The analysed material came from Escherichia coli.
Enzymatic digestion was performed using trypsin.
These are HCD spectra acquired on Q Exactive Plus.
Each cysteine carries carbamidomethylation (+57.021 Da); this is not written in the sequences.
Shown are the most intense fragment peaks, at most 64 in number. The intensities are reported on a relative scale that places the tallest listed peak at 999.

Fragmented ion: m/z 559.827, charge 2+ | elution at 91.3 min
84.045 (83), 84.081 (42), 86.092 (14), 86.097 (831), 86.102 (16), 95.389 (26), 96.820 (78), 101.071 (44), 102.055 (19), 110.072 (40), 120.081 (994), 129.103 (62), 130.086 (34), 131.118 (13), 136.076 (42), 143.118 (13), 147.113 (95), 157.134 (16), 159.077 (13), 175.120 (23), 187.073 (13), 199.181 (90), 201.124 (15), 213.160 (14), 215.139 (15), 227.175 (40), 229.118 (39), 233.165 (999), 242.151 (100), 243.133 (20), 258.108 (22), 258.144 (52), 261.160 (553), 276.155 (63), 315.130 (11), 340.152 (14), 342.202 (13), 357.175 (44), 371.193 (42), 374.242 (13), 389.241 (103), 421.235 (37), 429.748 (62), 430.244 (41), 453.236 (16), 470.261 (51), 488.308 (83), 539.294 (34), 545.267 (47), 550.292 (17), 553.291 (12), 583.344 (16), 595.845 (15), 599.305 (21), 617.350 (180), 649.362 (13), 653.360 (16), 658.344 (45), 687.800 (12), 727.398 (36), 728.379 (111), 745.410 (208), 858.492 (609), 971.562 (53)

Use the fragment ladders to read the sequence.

The precursor, m/z 559.827 with charge state 2+, has neutral mass 1117.639 Da.

Stepping through the y ions from the C-terminus, beginning from water plus a proton (19.018):
y1 147.113: +128.095 = K
y2 276.155: +129.042 = E
y3 389.241: +113.086 = L/I
y4 488.308: +99.067 = V
y5 617.350: +129.042 = E
y6 745.410: +128.060 = Q
y7 858.492: +113.082 = L/I
Mass difference, last y ion to MH+: 260.15 = maybe F + L/I; order not shown

b ladder, read from the N-terminal end, beginning with a proton (1.007):
b2 261.160: +260.153 = maybe F + L/I; order not shown
b3 374.242: +113.082 = L/I

The steps fix <gap 260.153>LQEVLEK, where a mass stands for residues that they leave open. Mass does not tell L from I, so L stands for either.

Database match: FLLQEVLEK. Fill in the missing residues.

Gap 260.153 -> FL (260.152)
Peptide mass: 1117.638 Da (calculated).

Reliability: very high, 99%
Interpreted peaks: [(233.17, "a2"), (120.08, "imm F"), (86.10, "imm L/I"), (858.49, "y7"), (261.16, "b2"), (745.41, "y6"), (617.35, "y5"), (728.38, "y6-NH3"), (389.24, "y3"), (242.15, "LQ internal"), (147.11, "y1"), (199.18, "LL-CO internal"), (488.31, "y4"), (84.05, "imm E-H2O"), (276.16, "y2"), (129.10, "y1-H2O"), (429.75, "y7++"), (258.14, "y2-H2O"), (470.26, "LQEV internal"), (357.18, "QEV internal"), (101.07, "imm Q"), (371.19, "LQE internal"), (84.08, "imm K-NH3"), (227.18, "LL internal"), (229.12, "EV internal"), (421.24, "y7-NH3++"), (727.40, "y6-H2O"), (130.09, "y1-NH3"), (258.11, "QE internal"), (243.13, "LE internal"), (102.06, "imm E"), (215.14, "LE-CO internal"), (201.12, "EV-CO internal"), (213.16, "VL internal"), (342.20, "EVL internal"), (374.24, "b3")]